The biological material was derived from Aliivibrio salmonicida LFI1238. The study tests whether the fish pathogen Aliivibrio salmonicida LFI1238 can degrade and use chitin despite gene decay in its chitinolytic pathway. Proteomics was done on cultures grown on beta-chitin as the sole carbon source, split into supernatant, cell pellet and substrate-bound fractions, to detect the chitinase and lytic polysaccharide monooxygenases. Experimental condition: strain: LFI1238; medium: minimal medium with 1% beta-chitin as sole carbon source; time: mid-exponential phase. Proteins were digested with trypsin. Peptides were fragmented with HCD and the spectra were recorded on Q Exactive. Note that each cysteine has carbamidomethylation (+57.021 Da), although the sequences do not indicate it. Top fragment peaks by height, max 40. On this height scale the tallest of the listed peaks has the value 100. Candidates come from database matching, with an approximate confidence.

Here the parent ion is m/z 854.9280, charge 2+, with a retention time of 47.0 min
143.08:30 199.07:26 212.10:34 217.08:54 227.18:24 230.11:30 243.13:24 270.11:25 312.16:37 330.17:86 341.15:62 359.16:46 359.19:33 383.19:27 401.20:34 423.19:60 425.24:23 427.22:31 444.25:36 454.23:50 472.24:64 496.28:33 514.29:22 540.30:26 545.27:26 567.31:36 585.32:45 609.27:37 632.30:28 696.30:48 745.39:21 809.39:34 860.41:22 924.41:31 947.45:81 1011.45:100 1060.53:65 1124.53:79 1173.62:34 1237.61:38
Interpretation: AASELLISDLSWM[+15.9949]EK
Assignment confidence: 0.99
Mods: oxidation on M13
Calculated monoisotopic mass: 1707.8389 Da
Intensity explained: 89%
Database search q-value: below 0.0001
Protein's organism: Aliivibrio salmonicida
Order not fixed by the main ion series: M13-K15
Interpreted peaks:
* 1011.45 = y8
* 330.17 = internal SEL
* 947.45 = y8-CH4SO
* 1124.53 = y9
* 1060.53 = y9-CH4SO
* 472.24 = b5
* 341.15 = b4-H2O
* 423.19 = y3
* 217.08 = internal SE
* 454.23 = b5-H2O
* 696.30 = y5
* 359.16 = b4
* 585.32 = b6
* 1237.61 = y10
* 609.27 = y4
* 312.16 = internal SEL-H2O
* 567.31 = b6-H2O
* 444.25 = a5
* 401.20 = internal ASEL
* 1173.62 = y10-CH4SO
* 212.10 = b3-H2O
* 809.39 = y6
* 359.19 = y3-CH4SO
* 924.41 = y7
* 143.08 = b2
* 230.11 = b3
* 632.30 = y5-CH4SO
* 199.07 = internal SE-H2O
* 545.27 = y4-CH4SO
* 227.18 = internal LL
* 243.13 = internal EL
* 860.41 = y7-CH4SO
* 745.39 = y6-CH4SO